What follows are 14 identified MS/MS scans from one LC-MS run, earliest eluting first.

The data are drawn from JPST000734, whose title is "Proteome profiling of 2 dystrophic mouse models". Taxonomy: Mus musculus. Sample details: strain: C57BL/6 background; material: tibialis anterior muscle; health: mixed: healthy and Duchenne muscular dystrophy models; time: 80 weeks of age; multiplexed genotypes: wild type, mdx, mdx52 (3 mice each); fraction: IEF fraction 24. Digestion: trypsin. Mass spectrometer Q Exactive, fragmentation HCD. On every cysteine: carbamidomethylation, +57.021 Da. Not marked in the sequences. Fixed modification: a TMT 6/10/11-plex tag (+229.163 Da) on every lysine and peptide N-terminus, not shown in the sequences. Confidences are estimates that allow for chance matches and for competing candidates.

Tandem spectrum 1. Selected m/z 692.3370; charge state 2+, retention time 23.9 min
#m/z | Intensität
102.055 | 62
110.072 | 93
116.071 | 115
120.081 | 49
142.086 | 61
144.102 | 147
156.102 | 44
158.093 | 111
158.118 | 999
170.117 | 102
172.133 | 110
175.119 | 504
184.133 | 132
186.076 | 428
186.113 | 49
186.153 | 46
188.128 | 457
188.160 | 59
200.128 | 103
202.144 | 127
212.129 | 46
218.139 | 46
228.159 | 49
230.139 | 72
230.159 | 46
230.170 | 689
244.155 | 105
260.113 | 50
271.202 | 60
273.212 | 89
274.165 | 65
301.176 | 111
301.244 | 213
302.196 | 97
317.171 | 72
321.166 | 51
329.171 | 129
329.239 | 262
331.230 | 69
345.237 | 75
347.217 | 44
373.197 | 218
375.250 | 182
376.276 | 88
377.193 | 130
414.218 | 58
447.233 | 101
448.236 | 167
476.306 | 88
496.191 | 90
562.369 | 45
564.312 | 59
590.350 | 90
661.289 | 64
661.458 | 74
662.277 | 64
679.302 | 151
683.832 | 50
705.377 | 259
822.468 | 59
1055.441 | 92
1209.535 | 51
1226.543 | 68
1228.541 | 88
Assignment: VFNDQSSSDR
Reliability: 99%
Annotation:
120.081	Imm-F
158.093	y1-NH3
175.119	y1
230.170	cleaved tag
301.244	a1
329.239	b1
476.306	b2
590.350	b3
661.289	y6-H2O
662.277	y6-NH3
679.302	y6
683.832	prec-NH3^2+
705.377	b4
1055.441	y9

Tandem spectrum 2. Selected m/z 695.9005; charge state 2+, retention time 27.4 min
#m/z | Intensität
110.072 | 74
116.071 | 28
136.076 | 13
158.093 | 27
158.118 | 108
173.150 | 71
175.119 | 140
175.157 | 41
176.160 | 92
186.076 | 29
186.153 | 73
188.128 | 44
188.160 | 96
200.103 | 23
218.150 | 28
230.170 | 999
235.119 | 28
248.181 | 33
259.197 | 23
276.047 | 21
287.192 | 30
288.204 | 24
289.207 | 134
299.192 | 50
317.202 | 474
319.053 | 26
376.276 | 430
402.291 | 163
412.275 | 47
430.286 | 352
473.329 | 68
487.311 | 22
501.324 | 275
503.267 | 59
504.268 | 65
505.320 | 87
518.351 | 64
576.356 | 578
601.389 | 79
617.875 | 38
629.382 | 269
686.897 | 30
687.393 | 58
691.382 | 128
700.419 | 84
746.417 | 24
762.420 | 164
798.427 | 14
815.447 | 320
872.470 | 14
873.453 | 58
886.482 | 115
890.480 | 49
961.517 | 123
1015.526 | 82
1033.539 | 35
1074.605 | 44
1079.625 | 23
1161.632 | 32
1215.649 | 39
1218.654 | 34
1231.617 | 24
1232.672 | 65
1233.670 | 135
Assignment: SLAQADAEK
Reliability: 99%
Annotation:
200.103	AQ internal
230.170	cleaved tag
289.207	a1
317.202	b1
376.276	y1
402.291	a2
412.275	b2-H2O
430.286	b2
473.329	a3
487.311	y2-H2O
501.324	b3
505.320	y2
576.356	y3
601.389	a4
629.382	b4
686.897	prec-H2O^2+
687.393	prec-NH3^2+
691.382	y4
700.419	b5
762.420	y5
798.427	b6-NH3
815.447	b6
872.470	y6-H2O
873.453	y6-NH3
886.482	b7
890.480	y6
961.517	y7
1015.526	b8
1074.605	y8

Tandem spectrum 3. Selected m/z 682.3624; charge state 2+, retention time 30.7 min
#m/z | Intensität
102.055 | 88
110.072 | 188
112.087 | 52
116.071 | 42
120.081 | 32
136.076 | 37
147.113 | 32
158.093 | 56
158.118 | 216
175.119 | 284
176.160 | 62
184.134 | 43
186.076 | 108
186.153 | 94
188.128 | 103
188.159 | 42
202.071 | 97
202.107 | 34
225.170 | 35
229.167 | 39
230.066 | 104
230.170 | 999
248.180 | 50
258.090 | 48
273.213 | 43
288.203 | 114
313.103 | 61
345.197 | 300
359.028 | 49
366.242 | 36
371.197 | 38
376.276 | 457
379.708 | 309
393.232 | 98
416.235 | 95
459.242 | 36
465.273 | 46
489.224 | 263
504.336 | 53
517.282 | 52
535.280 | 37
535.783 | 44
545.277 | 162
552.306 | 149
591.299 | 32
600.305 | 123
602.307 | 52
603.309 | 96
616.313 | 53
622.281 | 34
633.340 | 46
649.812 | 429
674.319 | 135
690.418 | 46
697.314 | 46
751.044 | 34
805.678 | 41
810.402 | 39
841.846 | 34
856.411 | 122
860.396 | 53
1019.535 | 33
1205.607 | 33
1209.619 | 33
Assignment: DAEEWQK
Reliability: 90%
Annotation:
102.055	Imm-E
230.170	cleaved tag
345.197	b1
376.276	y1
416.235	b2
504.336	y2
517.282	a3
545.277	b3
674.319	b4
690.418	y3
860.396	b5
1019.535	y6

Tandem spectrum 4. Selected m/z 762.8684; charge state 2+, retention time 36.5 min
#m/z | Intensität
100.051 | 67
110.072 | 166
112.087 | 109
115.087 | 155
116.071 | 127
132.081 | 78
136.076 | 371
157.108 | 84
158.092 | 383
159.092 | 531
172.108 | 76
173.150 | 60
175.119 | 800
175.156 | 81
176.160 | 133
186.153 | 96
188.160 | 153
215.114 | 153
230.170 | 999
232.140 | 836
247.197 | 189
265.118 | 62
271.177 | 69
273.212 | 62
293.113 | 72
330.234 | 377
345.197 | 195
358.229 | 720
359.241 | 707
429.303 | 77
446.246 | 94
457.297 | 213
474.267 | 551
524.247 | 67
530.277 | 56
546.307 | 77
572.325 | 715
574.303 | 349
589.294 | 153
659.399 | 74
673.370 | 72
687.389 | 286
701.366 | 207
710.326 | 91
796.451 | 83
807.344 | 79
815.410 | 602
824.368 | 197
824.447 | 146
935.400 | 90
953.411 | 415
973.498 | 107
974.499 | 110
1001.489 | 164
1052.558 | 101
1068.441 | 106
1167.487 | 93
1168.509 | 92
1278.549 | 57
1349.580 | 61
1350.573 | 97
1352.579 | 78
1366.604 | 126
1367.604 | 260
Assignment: QVDENWYEGR
Reliability: 99%
Annotation:
112.087	Imm-R-NH3
136.076	Imm-Y
157.108	y1-H2O
158.092	y1-NH3
159.092	Imm-W
175.119	y1
215.114	y2-NH3
230.170	cleaved tag
232.140	y2
265.118	YE-CO internal
293.113	YE internal
330.234	a1
358.229	b1
429.303	a2
457.297	b2
524.247	y4
572.325	b3
673.370	a4
701.366	b4
710.326	y5
807.344	y6-NH3
815.410	b5
824.368	y6
935.400	y7-H2O
953.411	y7
973.498	a6
974.499	a6 13C
1001.489	b6
1068.441	y8
Another precursor seems to contribute: DTQLHLDDALR [z=2] - y3 359.241, b2 446.246, y4 474.267, b3 574.303, y5 589.294, b4 687.389, b5 824.447, b7 1052.558

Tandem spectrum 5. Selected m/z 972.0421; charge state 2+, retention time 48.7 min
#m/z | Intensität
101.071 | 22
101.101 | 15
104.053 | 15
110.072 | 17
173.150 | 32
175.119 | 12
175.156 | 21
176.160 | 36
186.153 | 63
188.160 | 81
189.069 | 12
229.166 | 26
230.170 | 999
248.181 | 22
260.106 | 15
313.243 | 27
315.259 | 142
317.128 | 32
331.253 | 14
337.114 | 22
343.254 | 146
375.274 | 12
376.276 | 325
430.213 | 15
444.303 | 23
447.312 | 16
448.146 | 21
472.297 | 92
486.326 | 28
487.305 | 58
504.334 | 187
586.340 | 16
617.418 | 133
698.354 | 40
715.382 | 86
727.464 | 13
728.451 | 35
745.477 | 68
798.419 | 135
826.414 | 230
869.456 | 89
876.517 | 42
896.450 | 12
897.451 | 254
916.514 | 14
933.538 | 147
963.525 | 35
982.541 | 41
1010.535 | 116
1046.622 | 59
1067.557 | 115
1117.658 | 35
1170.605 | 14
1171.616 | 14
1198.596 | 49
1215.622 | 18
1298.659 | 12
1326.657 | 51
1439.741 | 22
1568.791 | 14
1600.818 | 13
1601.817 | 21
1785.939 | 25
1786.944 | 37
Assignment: LAANSDH(ox)LMQIQK
Reliability: 85%
Next best: LAANSDHLM(ox)QIQK [10%]
Positional isomers that this scan does not fully resolve.
Annotation (best match):
101.071	Imm-Q
104.053	Imm-M
110.072	Imm-H
230.170	cleaved tag
315.259	a1
343.254	b1
376.276	y1
486.326	y2-H2O
487.305	y2-NH3
504.334	y2
617.418	y3
727.464	y4-H2O
728.451	y4-NH3
745.477	y4
876.517	y5
963.525	prec-NH3^2+
1326.657	b10
1439.741	b11
1600.818	y12
1601.817	y12 13C

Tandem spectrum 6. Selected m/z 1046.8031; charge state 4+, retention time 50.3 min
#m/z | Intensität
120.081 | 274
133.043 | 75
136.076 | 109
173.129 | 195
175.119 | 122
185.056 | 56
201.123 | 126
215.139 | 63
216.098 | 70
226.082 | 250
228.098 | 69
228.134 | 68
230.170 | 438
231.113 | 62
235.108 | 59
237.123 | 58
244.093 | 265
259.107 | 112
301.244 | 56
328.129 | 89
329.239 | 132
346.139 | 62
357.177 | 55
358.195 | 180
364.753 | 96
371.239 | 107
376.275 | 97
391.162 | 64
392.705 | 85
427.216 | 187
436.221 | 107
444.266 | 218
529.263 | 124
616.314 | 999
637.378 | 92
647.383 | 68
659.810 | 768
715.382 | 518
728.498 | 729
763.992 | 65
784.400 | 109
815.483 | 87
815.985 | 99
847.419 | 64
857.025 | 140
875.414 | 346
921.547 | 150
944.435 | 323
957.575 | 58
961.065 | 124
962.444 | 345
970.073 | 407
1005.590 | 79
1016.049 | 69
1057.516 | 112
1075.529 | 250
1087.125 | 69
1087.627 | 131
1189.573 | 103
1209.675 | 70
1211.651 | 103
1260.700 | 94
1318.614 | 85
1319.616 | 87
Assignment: VDGDVCSLNEFSITGSTYAPEGEVLKNDKPVR
Reliability: 99%
Annotation:
120.081	Imm-F
133.043	Imm-C(cam)
136.076	Imm-Y
173.129	SL-CO internal
175.119	y1
201.123	SL internal
215.139	IT internal
216.098	NE-CO internal
226.082	NE-H2O internal
228.134	LN internal
230.170	cleaved tag
235.108	FS internal
244.093	NE internal
301.244	a1
329.239	b1
357.177	LNE internal
364.753	y4^2+
371.239	y3
391.162	NEF internal
444.266	b2
616.314	b4
715.382	b5
728.498	y4
763.992	y9^2+
847.419	a6
857.025	y11^2+
875.414	b6
921.547	y12^2+
944.435	b7-H2O
957.575	y6
961.065	y13-H2O^2+
962.444	b7
970.073	y13^2+
1005.590	y14^2+
1057.516	b8-H2O
1075.529	b8
1087.125	y15^2+
1087.627	y15^2+ 13C
1189.573	b9
1209.675	y18^2+
1318.614	b10
1319.616	b10 13C

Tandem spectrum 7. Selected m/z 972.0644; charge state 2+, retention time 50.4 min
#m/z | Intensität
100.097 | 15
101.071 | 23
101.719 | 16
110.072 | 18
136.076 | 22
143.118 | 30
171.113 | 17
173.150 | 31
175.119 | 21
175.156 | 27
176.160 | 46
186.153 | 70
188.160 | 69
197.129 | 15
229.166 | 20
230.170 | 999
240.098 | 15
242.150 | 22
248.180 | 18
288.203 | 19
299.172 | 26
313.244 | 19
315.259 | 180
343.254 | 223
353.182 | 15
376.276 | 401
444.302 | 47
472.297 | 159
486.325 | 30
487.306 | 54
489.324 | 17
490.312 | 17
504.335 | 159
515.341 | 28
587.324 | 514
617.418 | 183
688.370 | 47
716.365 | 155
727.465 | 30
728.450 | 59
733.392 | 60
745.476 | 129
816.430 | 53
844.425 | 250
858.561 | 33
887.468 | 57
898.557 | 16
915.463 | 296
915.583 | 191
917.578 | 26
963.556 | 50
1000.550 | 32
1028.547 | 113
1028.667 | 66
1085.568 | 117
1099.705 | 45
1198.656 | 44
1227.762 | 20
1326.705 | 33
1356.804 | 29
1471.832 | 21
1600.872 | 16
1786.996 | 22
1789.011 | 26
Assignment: IEDEQAIGIQLQK
Reliability: 99%
Annotation:
101.071	Imm-Q
143.118	IG-CO internal
171.113	IG internal
230.170	cleaved tag
242.150	IQ internal
299.172	GIQ internal
315.259	a1
343.254	b1
376.276	y1
444.302	a2
472.297	b2
486.325	y2-H2O
487.306	y2-NH3
504.335	y2
587.324	b3
617.418	y3
688.370	a4
716.365	b4
727.465	y4-H2O
728.450	y4-NH3
745.476	y4
816.430	a5
844.425	b5
858.561	y5
887.468	a6
898.557	y6-NH3
915.463	b6
915.583	y6
963.556	prec-NH3^2+
1000.550	a7
1028.547	b7
1028.667	y7
1085.568	b8
1099.705	y8
1198.656	b9
1227.762	y9
1326.705	b10
1356.804	y10
1471.832	y11
1600.872	y12

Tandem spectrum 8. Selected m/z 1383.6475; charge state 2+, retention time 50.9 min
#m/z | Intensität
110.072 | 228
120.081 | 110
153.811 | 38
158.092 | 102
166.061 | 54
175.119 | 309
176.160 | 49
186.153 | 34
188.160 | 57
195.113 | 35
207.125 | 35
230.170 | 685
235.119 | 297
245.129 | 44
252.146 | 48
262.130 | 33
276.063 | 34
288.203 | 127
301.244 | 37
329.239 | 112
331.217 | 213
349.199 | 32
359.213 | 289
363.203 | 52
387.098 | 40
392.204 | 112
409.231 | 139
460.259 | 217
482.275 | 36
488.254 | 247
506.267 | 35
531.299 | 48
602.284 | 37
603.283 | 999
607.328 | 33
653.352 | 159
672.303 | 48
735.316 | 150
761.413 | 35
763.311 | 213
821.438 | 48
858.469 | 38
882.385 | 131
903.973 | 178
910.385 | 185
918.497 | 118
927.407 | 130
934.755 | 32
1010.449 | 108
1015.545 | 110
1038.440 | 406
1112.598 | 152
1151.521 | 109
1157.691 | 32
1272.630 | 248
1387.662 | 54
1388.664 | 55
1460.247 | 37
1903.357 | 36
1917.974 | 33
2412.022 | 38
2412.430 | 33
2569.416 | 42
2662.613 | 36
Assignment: EEDCFQILDDCPPPPAPFPHR
Reliability: 99%
Annotation:
110.072	Imm-H
120.081	Imm-F
158.092	y1-NH3
175.119	y1
195.113	PP internal
207.125	PH-CO internal
230.170	cleaved tag
235.119	PH internal
245.129	PF internal
276.063	DC internal
331.217	a1
359.213	b1
363.203	PPPA internal
392.204	y3-NH3
409.231	y3
460.259	a2
488.254	b2
603.283	b3
607.328	PPPAPF internal
653.352	y5
735.316	a4
763.311	b4
821.438	y7
882.385	a5
910.385	b5
918.497	y8
1010.449	a6
1015.545	y9
1038.440	b6
1112.598	y10
1151.521	b7
1272.630	y11
1387.662	y12
1388.664	y12 13C

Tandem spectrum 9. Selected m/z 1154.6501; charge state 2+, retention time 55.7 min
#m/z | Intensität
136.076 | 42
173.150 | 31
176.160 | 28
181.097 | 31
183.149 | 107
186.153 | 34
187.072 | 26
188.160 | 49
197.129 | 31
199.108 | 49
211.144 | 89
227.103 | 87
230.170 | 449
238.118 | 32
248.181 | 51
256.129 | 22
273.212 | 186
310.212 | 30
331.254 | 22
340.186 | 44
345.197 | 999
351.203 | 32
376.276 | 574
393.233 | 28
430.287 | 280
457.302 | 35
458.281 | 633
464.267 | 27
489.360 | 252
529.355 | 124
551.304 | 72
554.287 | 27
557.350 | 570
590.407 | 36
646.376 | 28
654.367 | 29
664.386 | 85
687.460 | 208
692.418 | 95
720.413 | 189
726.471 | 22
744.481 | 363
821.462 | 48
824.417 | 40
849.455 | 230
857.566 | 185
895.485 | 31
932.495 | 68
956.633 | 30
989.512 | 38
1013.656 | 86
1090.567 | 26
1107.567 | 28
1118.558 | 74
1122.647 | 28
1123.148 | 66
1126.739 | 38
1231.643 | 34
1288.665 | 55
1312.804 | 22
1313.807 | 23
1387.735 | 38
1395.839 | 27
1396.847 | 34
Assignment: DIVYEM(ox)GELGVLGPTIK
Reliability: 99%
Annotation:
136.076	Imm-Y
181.097	PT-H2O internal
187.072	GE internal
199.108	PT internal
230.170	cleaved tag
238.118	GPT-H2O internal
256.129	GPT internal
345.197	b1
376.276	y1
430.287	a2
458.281	b2
489.360	y2
529.355	a3
557.350	b3
590.407	y3
687.460	y4
692.418	a4
720.413	b4
726.471	y5-H2O
744.481	y5
821.462	a5
849.455	b5
857.566	y6
932.495	b6-CH4SO
956.633	y7
989.512	b7-CH4SO
1013.656	y8
1118.558	b8-CH4SO
1122.647	prec-CH4SO^2+
1123.148	prec-CH4SO^2+ 13C
1126.739	y9
1231.643	b9-CH4SO
1288.665	b10-CH4SO
1312.804	y11
1313.807	y11 13C
1387.735	b11-CH4SO
1395.839	y12-CH4SO
1396.847	y12-CH4SO 13C

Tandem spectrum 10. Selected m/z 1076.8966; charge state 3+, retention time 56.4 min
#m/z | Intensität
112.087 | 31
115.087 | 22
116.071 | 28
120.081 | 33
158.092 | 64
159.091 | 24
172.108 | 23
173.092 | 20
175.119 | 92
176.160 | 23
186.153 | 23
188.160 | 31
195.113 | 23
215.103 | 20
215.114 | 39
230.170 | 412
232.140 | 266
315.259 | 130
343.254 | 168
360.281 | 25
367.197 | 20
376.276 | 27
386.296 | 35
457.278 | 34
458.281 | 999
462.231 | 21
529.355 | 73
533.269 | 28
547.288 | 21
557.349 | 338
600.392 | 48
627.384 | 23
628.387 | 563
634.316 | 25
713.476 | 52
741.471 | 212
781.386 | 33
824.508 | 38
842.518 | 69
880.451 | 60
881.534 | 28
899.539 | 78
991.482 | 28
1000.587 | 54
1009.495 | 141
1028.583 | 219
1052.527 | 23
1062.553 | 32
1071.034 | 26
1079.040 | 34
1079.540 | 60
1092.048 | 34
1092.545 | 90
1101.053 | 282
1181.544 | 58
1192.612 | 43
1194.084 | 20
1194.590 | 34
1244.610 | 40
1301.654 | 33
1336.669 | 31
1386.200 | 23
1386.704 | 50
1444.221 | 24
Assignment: LDVAITGEPPPTATWLRGDEVFTATEGR
Reliability: 99%
Annotation:
112.087	Imm-R-NH3
120.081	Imm-F
158.092	y1-NH3
159.091	Imm-W
173.092	TA internal
175.119	y1
195.113	PP internal
215.103	DV internal
215.114	y2-NH3
230.170	cleaved tag
232.140	y2
315.259	a1
343.254	b1
367.197	PPTA internal
458.281	b2
462.231	y4
529.355	a3
533.269	y5
557.349	b3
600.392	a4
628.387	b4
634.316	y6
713.476	a5
741.471	b5
781.386	y7
824.508	b6-H2O
842.518	b6
880.451	y8
881.534	b7-H2O
899.539	b7
991.482	y9-H2O
1000.587	a8
1009.495	y9
1028.583	b8
1052.527	y19^2+
1092.048	y20-H2O^2+
1092.545	y20-NH3^2+
1101.053	y20^2+
1181.544	y11
1194.084	y22^2+
1194.590	y22^2+ 13C
1244.610	y23^2+
1336.669	y25^2+
1386.200	y26^2+
1386.704	y26^2+ 13C

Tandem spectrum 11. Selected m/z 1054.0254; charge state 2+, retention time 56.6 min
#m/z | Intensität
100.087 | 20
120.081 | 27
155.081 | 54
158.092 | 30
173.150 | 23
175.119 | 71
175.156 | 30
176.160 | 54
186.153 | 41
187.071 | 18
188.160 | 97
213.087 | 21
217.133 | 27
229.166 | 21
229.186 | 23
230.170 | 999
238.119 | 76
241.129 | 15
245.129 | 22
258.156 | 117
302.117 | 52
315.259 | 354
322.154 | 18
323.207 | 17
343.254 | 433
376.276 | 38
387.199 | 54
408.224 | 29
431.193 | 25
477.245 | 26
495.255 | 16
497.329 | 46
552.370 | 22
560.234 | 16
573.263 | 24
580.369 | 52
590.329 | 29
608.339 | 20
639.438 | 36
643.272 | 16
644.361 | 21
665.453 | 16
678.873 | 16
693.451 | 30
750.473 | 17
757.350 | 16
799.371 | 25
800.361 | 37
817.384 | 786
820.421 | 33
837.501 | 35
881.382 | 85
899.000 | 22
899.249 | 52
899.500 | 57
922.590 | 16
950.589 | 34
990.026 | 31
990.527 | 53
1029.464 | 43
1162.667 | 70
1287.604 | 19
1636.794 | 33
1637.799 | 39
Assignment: LPGM(ox)IGSLPDPFGEEM(ox)R
Reliability: 90%
Annotation:
120.081	Imm-F
158.092	y1-NH3
175.119	y1
230.170	cleaved tag
258.156	y2-CH4SO
302.117	PGM(ox) internal
315.259	a1
322.154	y2
343.254	b1
387.199	y3-CH4SO
431.193	PFGE internal
497.329	b3
560.234	PFGEE internal
573.263	y5-CH4SO
580.369	b4-CH4SO
643.272	PDPFGE internal
644.361	b4
693.451	b5-CH4SO
750.473	b6-CH4SO
817.384	y7-CH4SO
837.501	b7-CH4SO
881.382	y7
950.589	b8-CH4SO
1029.464	y9-CH4SO
1162.667	b10-CH4SO

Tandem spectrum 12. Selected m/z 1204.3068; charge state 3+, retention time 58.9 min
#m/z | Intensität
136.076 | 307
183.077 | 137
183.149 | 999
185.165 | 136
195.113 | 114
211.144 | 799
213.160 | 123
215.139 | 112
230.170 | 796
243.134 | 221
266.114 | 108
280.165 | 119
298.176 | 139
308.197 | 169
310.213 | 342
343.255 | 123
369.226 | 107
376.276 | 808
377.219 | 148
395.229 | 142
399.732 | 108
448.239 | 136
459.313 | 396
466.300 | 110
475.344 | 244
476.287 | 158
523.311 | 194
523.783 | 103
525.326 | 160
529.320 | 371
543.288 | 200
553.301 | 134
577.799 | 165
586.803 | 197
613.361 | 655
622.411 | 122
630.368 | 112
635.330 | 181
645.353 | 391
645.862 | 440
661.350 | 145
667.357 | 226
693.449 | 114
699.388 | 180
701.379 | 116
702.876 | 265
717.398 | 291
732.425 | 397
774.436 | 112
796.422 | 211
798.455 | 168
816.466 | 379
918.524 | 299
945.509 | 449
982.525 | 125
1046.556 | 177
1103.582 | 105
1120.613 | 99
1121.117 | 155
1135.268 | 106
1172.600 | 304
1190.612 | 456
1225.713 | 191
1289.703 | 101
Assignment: LADTSVETGSPIVLEATYSGTPPISVSWM(ox)K
Reliability: 90%
Annotation:
136.076	Imm-Y
230.170	cleaved tag
280.165	SPI-H2O internal
298.176	SPI internal
308.197	PPI internal
310.213	PIV internal
343.255	b1
376.276	y1
395.229	PPIS internal
459.313	y2-CH4SO
523.311	y2
529.320	b3
630.368	b4
699.388	b5-H2O
717.398	b5
732.425	y4-CH4SO
796.422	y4
798.455	b6-H2O
816.466	b6
918.524	y6-CH4SO
945.509	b7
982.525	y6
1046.556	b8
1103.582	b9
1172.600	b10-H2O
1190.612	b10
1225.713	y9-CH4SO
1289.703	y9

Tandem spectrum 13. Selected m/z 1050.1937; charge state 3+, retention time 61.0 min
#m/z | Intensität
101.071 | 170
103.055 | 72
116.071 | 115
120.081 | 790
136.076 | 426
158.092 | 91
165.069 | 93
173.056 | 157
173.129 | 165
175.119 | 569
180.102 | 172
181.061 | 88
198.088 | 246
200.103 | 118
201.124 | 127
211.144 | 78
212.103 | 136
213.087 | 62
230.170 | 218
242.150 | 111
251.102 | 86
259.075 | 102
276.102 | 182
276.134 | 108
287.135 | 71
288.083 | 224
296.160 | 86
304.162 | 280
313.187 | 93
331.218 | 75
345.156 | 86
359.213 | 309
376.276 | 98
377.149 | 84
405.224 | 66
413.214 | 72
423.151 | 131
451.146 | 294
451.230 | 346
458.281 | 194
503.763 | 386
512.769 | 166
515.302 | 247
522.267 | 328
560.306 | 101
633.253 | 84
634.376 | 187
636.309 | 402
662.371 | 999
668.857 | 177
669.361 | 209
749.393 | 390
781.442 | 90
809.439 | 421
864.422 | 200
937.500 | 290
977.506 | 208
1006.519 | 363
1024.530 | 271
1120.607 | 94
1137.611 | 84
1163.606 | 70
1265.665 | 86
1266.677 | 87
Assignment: EVGFFQSIQALM(ox)QTCSVLDLNAFER
Reliability: 99%
Annotation:
101.071	Imm-Q
120.081	Imm-F
158.092	y1-NH3
173.129	SI-CO internal
175.119	y1
200.103	QA internal
201.124	SI internal
230.170	cleaved tag
242.150	IQ internal
276.102	M(ox)Q internal
276.134	FQ internal
287.135	y2-NH3
304.162	y2
313.187	IQA internal
331.218	a1
359.213	b1
377.149	M(ox)QT internal
451.230	y3
458.281	b2
515.302	b3
522.267	y4
634.376	a4
636.309	y5
662.371	b4
749.393	y6
781.442	a5
809.439	b5
864.422	y7
937.500	b6
977.506	y8
1006.519	b7-H2O
1024.530	b7
1137.611	b8
1163.606	y10
1265.665	b9
1266.677	b9 13C

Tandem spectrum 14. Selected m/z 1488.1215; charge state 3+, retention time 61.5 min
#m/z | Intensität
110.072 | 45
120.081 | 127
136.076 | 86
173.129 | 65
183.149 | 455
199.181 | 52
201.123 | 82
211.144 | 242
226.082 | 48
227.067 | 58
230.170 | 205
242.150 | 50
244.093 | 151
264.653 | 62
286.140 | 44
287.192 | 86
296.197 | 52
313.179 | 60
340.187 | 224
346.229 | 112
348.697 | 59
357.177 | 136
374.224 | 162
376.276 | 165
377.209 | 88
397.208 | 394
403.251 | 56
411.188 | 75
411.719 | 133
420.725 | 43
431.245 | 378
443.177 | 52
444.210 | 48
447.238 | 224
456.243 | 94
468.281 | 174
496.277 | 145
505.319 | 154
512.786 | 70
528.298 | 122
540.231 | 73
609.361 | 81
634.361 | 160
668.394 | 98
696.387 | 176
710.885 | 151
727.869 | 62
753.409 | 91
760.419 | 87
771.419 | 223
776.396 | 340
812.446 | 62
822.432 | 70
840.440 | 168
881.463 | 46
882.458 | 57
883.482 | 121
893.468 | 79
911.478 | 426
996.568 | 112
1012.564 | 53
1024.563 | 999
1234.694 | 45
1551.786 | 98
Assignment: GSGPPAGSALPIEGVILSLQDLIGYFEPPSEELQHEEK
Reliability: 90%
Annotation:
110.072	Imm-H
120.081	Imm-F
136.076	Imm-Y
173.129	LS-CO internal
183.149	LP-CO internal
201.123	LS internal
211.144	LP internal
230.170	cleaved tag
242.150	LQ internal
244.093	QD internal
286.140	EGV internal
287.192	b1
340.187	PIE internal
346.229	a2
357.177	LQD internal
374.224	b2
376.276	y1
377.209	y4-H2O^2+
397.208	PIEG internal
403.251	a3
411.188	EPPS internal
431.245	b3
443.177	PSEE internal
444.210	SLQD internal
496.277	PIEGV internal
505.319	y2
528.298	b4
540.231	PPSEE internal
609.361	PIEGVI internal
634.361	y3
668.394	a6
696.387	b6
727.869	y10^2+
753.409	b7
771.419	y4
776.396	y11^2+
812.446	a8
822.432	b8-H2O
840.440	b8
881.463	y5-H2O
882.458	y5-NH3
883.482	a9
893.468	b9-H2O
911.478	b9
996.568	a10
1012.564	y6
1024.563	b10
1234.694	b12
1551.786	y11